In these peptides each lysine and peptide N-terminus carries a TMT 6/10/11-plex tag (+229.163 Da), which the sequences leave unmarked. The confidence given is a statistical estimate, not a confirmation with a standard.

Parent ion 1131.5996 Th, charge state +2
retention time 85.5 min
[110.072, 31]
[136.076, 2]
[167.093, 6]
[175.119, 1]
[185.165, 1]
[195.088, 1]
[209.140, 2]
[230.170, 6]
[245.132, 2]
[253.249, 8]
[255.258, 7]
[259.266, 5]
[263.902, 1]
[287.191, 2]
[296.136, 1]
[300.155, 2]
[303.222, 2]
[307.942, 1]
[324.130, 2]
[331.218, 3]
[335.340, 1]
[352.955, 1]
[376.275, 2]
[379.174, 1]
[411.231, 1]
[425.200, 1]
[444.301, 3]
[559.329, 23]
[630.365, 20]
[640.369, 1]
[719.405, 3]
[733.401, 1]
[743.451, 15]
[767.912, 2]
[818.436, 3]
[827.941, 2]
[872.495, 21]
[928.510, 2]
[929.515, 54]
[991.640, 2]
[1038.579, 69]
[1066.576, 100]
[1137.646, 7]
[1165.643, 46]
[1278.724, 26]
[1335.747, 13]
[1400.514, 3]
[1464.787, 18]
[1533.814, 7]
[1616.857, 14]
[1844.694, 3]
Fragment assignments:
110.072 → H immonium
136.076 → Y immonium
167.093 → int GH-CO
195.088 → int GH
230.170 → intact tag
245.132 → int LM
300.155 → int LDA
303.222 → a1
324.130 → int EGH
331.218 → b1
444.301 → b2
559.329 → b3
630.365 → b4
743.451 → b5
872.495 → b6
929.515 → b7
1038.579 → a8
1066.576 → b8
1137.646 → a9
1165.643 → b9
1278.724 → b10
1335.747 → b11
1464.787 → b12
1533.814 → b13-H2O
Best hit: TLDAIEGHVLGESTLMAIY
Probability correct: 99%
Modifications: only the fixed ones
Calculated monoisotopic mass: 2261.1816 Da
Mass error: +1.3 ppm
Source protein: Uncharacterized protein (KIW84_076665, A0A9D5A3S9)
Position in protein: 151-169
Taxon: Pisum sativum
Precursor neutral mass: 2261.185 Da

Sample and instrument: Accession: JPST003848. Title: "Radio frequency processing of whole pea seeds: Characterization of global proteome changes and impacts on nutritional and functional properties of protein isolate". The sample originates from Lathyrus oleraceus subsp. oleraceus. Proteolytic enzyme: trypsin. MS instrument: Q Exactive.